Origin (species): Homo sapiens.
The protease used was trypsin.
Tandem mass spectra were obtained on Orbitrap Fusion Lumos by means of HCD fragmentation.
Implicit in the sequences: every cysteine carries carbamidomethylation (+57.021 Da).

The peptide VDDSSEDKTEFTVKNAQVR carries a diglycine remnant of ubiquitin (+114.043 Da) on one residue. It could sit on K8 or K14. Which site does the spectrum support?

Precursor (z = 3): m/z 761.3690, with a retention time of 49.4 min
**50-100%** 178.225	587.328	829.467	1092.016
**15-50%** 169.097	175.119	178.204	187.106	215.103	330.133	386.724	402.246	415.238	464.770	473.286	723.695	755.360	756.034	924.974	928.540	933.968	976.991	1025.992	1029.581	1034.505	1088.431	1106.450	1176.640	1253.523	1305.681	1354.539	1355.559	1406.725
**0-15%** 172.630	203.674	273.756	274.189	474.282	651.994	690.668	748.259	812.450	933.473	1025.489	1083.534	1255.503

The modified site is K14, giving VDDSSEDKTEFTVK[GG]NAQVR. K14, not K8, is consistent with y(6) at 829.467, y(7) at 928.540 and y(9) at 1176.640.

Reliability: 99%
What each peak is: 175.119 (y(1)), 274.189 (y(2)), 402.246 (y(3)), 473.286 (y(4)), 587.328 (y(5)), 829.467 (y(6)), 415.238 (y(6)²⁺), 928.540 (y(7)), 464.770 (y(7)²⁺), 1029.581 (y(8)), 1176.640 (y(9)), 1305.681 (y(10)), 1406.725 (y(11)), 933.473 (y(15)²⁺), 976.991 (y(16)²⁺), 1034.505 (y(17)²⁺), 1092.016 (y(18)²⁺), 215.103 (b(2)), 330.133 (b(3)), 748.259 (b(7)), 1106.450 (b(10)), 1253.523 (b(11)), 812.450 (y(6)-NH3), 924.974 (y(15)-NH3²⁺), 1025.489 (y(17)-H2O²⁺), 1025.992 (y(17)-NH3²⁺), 1088.431 (b(10)-H2O), 187.106 (a(2)), 755.360 (precursor-H2O³⁺), 933.968 (y(15)²⁺ M+1)